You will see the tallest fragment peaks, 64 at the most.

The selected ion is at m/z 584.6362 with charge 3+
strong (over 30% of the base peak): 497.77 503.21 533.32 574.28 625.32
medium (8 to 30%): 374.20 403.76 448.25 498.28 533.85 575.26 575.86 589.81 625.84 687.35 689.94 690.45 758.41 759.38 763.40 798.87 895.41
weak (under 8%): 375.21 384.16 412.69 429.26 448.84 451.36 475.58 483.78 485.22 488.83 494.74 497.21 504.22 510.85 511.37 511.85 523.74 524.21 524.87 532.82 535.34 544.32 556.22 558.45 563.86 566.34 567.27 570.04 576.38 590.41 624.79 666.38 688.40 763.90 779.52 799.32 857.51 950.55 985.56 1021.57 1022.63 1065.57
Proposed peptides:
* [TMTpro]-DM[Oxidation]VTGAVALAEFAH [99%]
Elemental formula: C71[13C]7H123N17[15N]2O24S
Theoretical neutral mass: 1750.8885 Da
Share of listed intensity explained: 70%
Backbone bonds with an ion: 10 of 13
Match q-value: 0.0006
Protein match: Fructose-bisphosphate aldolase (KY5_4254, A0A291QCC4)
Protein's organism: Streptomyces formicae
Termini: one end was not made by the enzyme
Fragment matches: y3 (374.20), y4 (503.21), y5 (574.28), y6 (687.35), y7 (758.41), y8 (857.51), y8²⁺ (429.26), y10 (985.56), b3 (666.38), b6 (895.41), b6²⁺ (448.25), b7²⁺ (497.77), b8 (1065.57), b8²⁺ (533.32), b9²⁺ (589.81), b10²⁺ (625.32), b11²⁺ (689.94), b12²⁺ (763.40), b13²⁺ (798.87), y4-H2O (485.22), y5-H2O (556.22), y3+i (375.21), y4+i (504.22), y5+i (575.26), y6+i (688.40), y7+i (759.38)

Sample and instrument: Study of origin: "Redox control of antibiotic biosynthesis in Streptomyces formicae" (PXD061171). Sample organism: Streptomyces formicae. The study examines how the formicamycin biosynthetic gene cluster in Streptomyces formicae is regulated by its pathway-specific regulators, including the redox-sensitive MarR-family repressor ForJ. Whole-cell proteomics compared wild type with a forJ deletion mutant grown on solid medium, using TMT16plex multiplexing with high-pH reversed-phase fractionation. Conditions of this sample: material: whole-cell biomass; medium: SFM agar; time: 5 days growth. Digestion: trypsin. Fragment spectra were generated by CID and measured on Orbitrap Eclipse. Expect fragment mass errors of up to 0.5 m/z.